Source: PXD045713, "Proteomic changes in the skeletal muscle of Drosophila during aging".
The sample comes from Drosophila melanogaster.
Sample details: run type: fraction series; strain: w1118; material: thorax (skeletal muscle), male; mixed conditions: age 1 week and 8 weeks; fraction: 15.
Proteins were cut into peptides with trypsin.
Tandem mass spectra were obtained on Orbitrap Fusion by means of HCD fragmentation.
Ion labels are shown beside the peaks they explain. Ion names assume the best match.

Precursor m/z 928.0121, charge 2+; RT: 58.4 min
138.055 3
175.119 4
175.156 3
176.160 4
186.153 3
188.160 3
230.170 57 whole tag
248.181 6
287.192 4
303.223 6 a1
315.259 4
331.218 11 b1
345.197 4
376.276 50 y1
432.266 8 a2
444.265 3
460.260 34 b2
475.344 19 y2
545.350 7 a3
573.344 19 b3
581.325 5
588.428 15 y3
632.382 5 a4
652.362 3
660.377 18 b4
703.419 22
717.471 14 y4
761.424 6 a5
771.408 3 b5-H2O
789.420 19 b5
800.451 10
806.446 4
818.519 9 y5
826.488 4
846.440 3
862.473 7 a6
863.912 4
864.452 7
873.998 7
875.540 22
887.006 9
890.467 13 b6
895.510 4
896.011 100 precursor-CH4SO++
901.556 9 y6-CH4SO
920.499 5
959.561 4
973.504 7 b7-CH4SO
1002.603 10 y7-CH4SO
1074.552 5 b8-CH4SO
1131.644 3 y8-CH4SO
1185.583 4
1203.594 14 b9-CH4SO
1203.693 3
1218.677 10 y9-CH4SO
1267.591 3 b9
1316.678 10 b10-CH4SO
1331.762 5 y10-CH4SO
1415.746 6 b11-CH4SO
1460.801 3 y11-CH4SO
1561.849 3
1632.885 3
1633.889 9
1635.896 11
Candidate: (tmt)-TELSETM(ox)TELVK(tmt)
Probability correct: 0.99
Alternative assignments: none found
PTMs: a TMT 6/10/11-plex tag on the N-terminus, oxidation on M7 and a TMT 6/10/11-plex tag on K12
Theoretical neutral mass: 1854.0062 Da
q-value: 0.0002
Precursor neutral mass: 1854.010 Da